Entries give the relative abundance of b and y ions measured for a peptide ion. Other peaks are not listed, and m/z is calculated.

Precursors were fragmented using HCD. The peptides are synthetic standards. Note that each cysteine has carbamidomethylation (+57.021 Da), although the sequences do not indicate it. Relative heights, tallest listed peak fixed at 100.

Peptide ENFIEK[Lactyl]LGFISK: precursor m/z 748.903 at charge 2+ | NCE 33
[147.113,21.8] y1 / [234.145,55.0] y2 / [244.093,88.7] b2 / [347.229,27.9] y3 / [391.161,42.3] b3 /
[494.297,16.8] y4 / [497.284,2.3] y8^2 / [504.245,4.8] b4 / [551.319,69.9] y5 / [553.826,1.8] y9^2 /
[632.335,3.5] b10^2 / [633.288,1.8] b5 / [664.403,54.5] y6 / [833.404,3.8] b6 / [864.519,50.7] y7 /
[946.488,1.6] b7 / [993.562,100.0] y8 / [1003.509,7.9] b8 / [1106.646,52.2] y9 / [1253.714,22.3] y10

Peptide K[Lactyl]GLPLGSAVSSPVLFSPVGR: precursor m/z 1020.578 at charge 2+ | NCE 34
[175.119,20.3] y1 / [232.140,5.5] y2 / [258.145,56.5] b2 / [371.229,85.9] b3 / [428.262,27.6] y4 /
[468.282,10.9] b4 / [515.294,27.0] y5 / [581.366,3.8] b5 / [662.362,19.3] y6 / [775.446,18.2] y7 /
[835.467,2.1] y17^2 / [874.515,3.8] y8 / [971.567,60.5] y9 / [1058.599,34.4] y10 / [1145.631,100.0] y11 /
[1166.642,2.9] b12 / [1244.700,48.1] y12 / [1315.737,35.5] y13 / [1402.769,28.1] y14 / [1459.790,83.1] y15 /
[1572.874,16.8] y16 / [1669.927,58.8] y17

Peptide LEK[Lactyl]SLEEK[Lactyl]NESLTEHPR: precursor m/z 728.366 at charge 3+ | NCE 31
[175.119,55.6] y1 / [205.119,9.4] y3^2 / [243.134,47.6] b2 / [272.172,100.0] y2 / [320.164,11.4] y5^2 /
[409.231,49.6] y3 / [420.222,9.0] y7^2 / [443.250,63.1] b3 / [451.229,6.0] b7^2 / [530.282,15.1] b4 /
[538.273,22.8] y4 / [541.765,4.5] y9^2 / [608.309,5.6] b9^2 / [639.321,78.6] y5 / [641.823,19.4] y10^2 /
[643.366,15.2] b5 / [672.830,2.9] b10^2 / [706.344,18.5] y11^2 / [716.346,6.3] b11^2 / [752.405,44.9] y6 /
[770.866,29.4] y12^2 / [827.408,37.2] y13^2 / [839.437,55.3] y7 / [870.924,37.2] y14^2 / [901.451,7.9] b7 /
[956.463,9.2] b15^2 / [968.480,18.3] y8 / [970.982,29.2] y15^2 / [1035.503,3.6] y16^2 / [1082.522,34.2] y9 /
[1101.567,4.3] b8 / [1215.610,10.8] b9 / [1282.639,16.2] y10 / [1411.681,8.8] y11 / [1540.724,6.5] y12 /
[1653.808,0.5] y13

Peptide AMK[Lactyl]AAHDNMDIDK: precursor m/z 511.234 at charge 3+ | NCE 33
[147.113,85.2] y1 / [203.085,23.3] b2 / [262.140,75.3] y2 / [375.224,33.1] y3 / [403.201,25.6] b3 /
[490.251,19.3] y4 / [494.214,42.6] y8^2 / [529.732,19.0] y9^2 / [565.251,31.5] y10^2 / [665.309,100.0] y11^2 /
[730.829,21.5] y12^2 / [735.334,29.1] y6 / [850.361,38.0] y7 / [987.420,30.7] y8 / [1058.457,27.1] y9 /
[1129.494,22.5] y10 / [1157.471,8.5] b10

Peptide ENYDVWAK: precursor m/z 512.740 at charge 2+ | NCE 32
[147.113,100.0] y1 / [218.150,85.1] y2 / [244.093,22.2] b2 / [252.152,1.3] y4^2 / [391.198,10.7] y6^2 /
[404.229,96.7] y3 / [448.219,1.7] y7^2 / [503.298,66.2] y4 / [522.183,1.5] b4 / [618.325,67.2] y5 /
[621.251,0.7] b5 / [781.388,38.7] y6 / [895.431,4.8] y7

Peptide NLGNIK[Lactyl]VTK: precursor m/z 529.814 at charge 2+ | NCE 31
[147.113,26.9] y1 / [228.134,50.3] b2 / [248.160,21.3] y2 / [285.156,19.3] b3 / [330.718,1.0] y5^2 /
[347.229,16.9] y3 / [387.740,1.9] y6^2 / [399.199,10.1] b4 / [416.250,2.5] y7^2 / [456.761,0.8] b8^2 /
[472.792,1.5] y8^2 / [512.283,40.9] b5 / [547.345,28.8] y4 / [660.429,11.5] y5 / [774.472,26.3] y6 /
[831.493,100.0] y7 / [912.515,0.4] b8 / [944.578,2.3] y8

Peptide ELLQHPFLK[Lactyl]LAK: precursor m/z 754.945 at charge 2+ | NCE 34
[147.113,22.4] y1 / [218.150,23.8] y2 / [243.134,39.7] b2 / [331.234,12.4] y3 / [356.218,8.6] b3 /
[444.781,3.5] y7^2 / [484.277,3.0] b4 / [513.311,12.3] y8^2 / [531.350,11.8] y4 / [577.340,2.5] y9^2 /
[589.832,4.2] b9^2 / [621.336,18.5] b5 / [633.882,4.1] y10^2 / [644.434,8.3] y5 / [791.503,8.6] y6 /
[865.457,2.6] b7 / [888.555,100.0] y7 / [978.541,10.4] b8 / [1025.614,27.0] y8 / [1153.673,6.5] y9 /
[1178.657,14.8] b9 / [1266.757,6.1] y10 / [1362.778,5.1] b11

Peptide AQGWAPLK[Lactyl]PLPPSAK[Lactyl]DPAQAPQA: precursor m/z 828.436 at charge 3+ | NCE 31
[200.103,24.4] b2 / [218.114,9.7] y2 / [257.124,9.0] b3 / [315.166,100.0] y3 / [386.203,23.9] y4 /
[443.204,11.6] b4 / [462.751,1.5] b8^2 / [511.277,3.3] b9^2 / [514.241,14.1] b5 / [578.286,0.8] y11^2 /
[585.299,2.0] y6 / [611.294,4.3] b6 / [682.352,13.0] y7 / [724.378,5.9] b7 / [797.379,7.9] y8 /
[924.494,10.1] b8 / [1049.552,9.4] b19^2 / [1068.532,0.9] y10 / [1114.092,1.7] y20^2 / [1134.631,16.1] b10 /
[1252.617,6.0] y12 / [1328.736,2.3] b12 / [1559.806,0.9] y15